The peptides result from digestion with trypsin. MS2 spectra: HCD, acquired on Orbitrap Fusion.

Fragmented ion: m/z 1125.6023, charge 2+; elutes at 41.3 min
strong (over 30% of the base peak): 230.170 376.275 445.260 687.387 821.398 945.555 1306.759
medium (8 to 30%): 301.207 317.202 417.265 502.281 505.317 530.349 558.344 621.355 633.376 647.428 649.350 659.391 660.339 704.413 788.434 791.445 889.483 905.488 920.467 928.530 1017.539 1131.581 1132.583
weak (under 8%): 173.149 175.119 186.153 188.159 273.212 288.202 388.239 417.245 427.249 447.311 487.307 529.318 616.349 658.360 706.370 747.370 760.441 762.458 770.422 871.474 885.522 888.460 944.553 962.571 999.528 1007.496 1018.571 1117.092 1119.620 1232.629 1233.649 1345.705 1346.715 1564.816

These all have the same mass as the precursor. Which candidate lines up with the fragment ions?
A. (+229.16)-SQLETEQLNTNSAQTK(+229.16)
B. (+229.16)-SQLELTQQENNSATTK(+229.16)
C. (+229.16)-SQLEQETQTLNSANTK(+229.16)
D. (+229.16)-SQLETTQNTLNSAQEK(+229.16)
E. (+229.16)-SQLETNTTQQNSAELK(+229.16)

Chosen: D ((+229.16)-SQLETTQNTLNSAQEK(+229.16)).

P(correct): 0.99
Annotation: 230.17 is tag ion; 317.20 is b1; 376.28 is y1; 417.27 is a2; 427.25 is b2-H2O; 445.26 is b2; 487.31 is y2-H2O; 505.32 is y2; 530.35 is a3; 558.34 is b3; 616.35 is y3-NH3; 633.38 is y3; 659.39 is a4; 687.39 is b4; 704.41 is y4; 760.44 is a5; 770.42 is b5-H2O; 788.43 is b5; 791.45 is y5; 871.47 is b6-H2O; 888.46 is y6-NH3; 889.48 is b6; 905.49 is y6; 999.53 is b7-H2O; 1017.54 is b7; 1018.57 is y7; 1117.09 is precursor-NH3^2; 1119.62 is y8; 1131.58 is b8; 1132.58 is b8 isotope; 1232.63 is b9; 1345.71 is b10; 1346.72 is b10 isotope